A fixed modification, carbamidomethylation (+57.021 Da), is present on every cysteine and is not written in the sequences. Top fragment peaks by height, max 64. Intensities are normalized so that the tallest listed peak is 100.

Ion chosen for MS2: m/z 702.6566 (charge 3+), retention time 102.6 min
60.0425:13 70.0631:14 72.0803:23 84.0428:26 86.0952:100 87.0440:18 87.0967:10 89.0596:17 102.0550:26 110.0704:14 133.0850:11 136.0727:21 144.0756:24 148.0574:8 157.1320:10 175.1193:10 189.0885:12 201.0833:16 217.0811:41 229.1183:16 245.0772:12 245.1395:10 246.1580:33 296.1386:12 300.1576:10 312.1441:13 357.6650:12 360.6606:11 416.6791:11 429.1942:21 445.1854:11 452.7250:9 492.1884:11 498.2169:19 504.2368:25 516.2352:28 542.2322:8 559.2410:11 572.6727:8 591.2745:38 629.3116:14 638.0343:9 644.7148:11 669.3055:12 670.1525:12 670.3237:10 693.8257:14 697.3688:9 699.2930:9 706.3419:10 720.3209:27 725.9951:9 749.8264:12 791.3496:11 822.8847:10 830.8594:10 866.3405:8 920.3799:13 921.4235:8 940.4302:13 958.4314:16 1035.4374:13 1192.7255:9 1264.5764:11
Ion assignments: 84.04 is imm. E-18; 86.10 is imm. L/I; 102.06 is imm. E; 175.12 is y1; 189.09 is a2; 217.08 is b2; 229.12 is internal LD; 245.08 is internal DE; 246.16 is y2; 296.14 is y5^2+; 360.66 is y6^2+; 429.19 is internal DALE; 445.19 is b4; 498.22 is b5-18; 504.24 is y4; 516.24 is b5; 591.27 is y5; 629.31 is b6; 720.32 is y6; 791.35 is y7; 920.38 is y8; 940.43 is b9-18; 958.43 is b9; 1035.44 is y9
Possible sequences:
* DTLDALEEALDEAESEEAR [99%]
Mods: none
Elemental formula: C85H136N22O40
Theoretical neutral mass: 2104.9284 Da
Error: +9.3 ppm
Share of listed intensity explained: 53%
Backbone bonds with an ion: 13 of 18
Precursor neutral mass: 2104.948 Da
Order not shown by the fragments: D1-T2, L3-D4, E7-A9

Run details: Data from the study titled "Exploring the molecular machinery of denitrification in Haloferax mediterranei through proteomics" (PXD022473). In terms of species, the sample is from Haloferax mediterranei ATCC 33500. Digest: trypsin. For these spectra the fragmentation method was CID.